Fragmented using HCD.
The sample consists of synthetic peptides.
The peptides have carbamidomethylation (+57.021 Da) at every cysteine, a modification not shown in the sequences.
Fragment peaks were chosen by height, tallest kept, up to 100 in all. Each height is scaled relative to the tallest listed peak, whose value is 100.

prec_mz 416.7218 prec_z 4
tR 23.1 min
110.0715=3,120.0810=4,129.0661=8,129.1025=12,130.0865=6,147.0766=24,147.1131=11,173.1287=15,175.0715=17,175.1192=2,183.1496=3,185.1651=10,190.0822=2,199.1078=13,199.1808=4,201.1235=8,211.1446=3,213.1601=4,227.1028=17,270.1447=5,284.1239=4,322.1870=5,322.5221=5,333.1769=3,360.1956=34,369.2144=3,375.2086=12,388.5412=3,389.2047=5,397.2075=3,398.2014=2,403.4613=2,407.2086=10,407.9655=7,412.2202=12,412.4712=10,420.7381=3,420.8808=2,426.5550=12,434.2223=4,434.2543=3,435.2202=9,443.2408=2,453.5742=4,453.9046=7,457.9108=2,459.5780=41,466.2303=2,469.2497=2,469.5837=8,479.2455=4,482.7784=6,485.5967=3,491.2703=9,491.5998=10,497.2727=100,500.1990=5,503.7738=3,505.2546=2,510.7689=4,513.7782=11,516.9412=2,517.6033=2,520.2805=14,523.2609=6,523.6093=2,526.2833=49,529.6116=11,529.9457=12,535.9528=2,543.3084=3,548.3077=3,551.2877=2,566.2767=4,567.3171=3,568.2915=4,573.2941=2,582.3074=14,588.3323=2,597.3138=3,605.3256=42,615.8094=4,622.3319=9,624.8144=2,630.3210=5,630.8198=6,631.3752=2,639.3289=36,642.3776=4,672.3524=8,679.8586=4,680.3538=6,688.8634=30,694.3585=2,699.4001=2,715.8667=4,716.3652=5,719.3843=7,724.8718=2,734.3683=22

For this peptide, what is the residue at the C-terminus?
K (lysine).

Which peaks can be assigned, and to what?
110.0715 imm(H); 129.1025 y1-18; 130.0865 y1-17; 147.0766 a2; 147.1131 y1; 173.1287 int SL-28; 175.0715 b2; 185.1651 int LV-28; 201.1235 int SL; 213.1601 int LV; 270.1447 b3-18; 333.1769 y3; 369.2144 b4-18; 388.5412 y9(3+); 412.2202 precursor-18(4+); 412.4712 precursor-18(4+)+i; 420.7381 y7(2+); 426.5550 y10(3+); 434.2223 y4; 459.5780 y11(3+); 497.2727 y12(3+); 513.7782 y8(2+); 526.2833 y13(3+); 582.3074 y9(2+); 630.3210 y10-18(2+); 630.8198 y10-17(2+); 639.3289 y10(2+); 679.8586 y11-18(2+); 680.3538 y11-17(2+); 688.8634 y11(2+)

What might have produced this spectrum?
SSLVNHWRIHTGEK - high, 99%